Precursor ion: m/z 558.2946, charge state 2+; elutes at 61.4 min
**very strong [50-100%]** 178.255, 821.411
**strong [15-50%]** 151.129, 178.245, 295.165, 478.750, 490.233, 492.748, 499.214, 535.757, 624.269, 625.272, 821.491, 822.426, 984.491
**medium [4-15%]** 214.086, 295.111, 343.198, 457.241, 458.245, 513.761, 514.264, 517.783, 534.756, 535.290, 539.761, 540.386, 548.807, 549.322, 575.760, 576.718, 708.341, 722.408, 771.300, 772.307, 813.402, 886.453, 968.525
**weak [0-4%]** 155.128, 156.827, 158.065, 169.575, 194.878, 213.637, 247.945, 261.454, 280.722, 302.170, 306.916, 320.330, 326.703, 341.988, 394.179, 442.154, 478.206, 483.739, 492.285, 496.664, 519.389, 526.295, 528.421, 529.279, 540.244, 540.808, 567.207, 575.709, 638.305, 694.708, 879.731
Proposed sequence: YMVDKALYL (40%); FM[Oxidation]VDKAIYL (35%)
Another sequence also explains some of the peaks.
Measured neutral mass: 1114.575 Da
Labelled peaks (best match): y2 at 295.17; y6 at 722.41; b2 at 295.11; b3 at 394.18; b6 at 708.34; b8 at 984.49; b8 2+ at 492.75; b8-H2O 2+ at 483.74; int. VDK at 343.20

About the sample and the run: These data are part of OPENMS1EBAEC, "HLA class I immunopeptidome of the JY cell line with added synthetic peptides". The sample originates from Homo sapiens. Conditions of this sample: strain: JY cell line. The peptides were measured without protease digestion. Spectra were acquired by CID fragmentation.